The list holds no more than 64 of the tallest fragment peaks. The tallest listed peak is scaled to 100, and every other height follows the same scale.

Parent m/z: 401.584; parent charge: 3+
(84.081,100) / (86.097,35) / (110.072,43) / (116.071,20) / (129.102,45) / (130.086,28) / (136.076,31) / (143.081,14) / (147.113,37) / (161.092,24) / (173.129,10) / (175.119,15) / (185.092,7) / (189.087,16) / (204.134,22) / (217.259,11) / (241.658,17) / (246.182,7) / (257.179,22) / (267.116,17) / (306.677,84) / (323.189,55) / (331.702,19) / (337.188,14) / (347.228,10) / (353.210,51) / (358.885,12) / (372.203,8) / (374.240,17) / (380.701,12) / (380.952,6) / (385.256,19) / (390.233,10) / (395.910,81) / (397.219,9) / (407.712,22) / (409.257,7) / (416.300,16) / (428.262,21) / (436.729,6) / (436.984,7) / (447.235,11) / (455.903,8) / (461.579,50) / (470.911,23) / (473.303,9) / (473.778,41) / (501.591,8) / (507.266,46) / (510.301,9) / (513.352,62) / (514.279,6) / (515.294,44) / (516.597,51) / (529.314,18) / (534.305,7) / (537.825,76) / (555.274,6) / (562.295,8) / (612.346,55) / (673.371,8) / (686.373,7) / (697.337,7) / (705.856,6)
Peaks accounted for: 84.081 [immonium K-NH3]; 86.097 [immonium L/I]; 136.076 [immonium Y]; 175.119 [y1]; 257.179 [y4^2]; 337.188 [b5-NH3^2]; 395.910 [precursor-NH3^3]; 416.300 [y3]; 513.352 [y4]; 534.305 [a4]; 562.295 [b4]; 673.371 [b5-NH3]
Potential peptides: {"RLEYKPIKR": 0.90}
PTMs: none
Elemental formula: C55H95N17O13
Cleavages seen: 4 of 8
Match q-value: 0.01
Source protein: Pyruvate carboxylase (Pcx, Q3T9S7)
Residues: 32-40
Precursor neutral mass: 1201.730 Da

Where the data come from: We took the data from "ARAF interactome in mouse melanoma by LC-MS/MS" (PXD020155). In terms of species, the sample is from Mus musculus. Digestion enzyme: trypsin. Acquired on Q Exactive HF-X with HCD.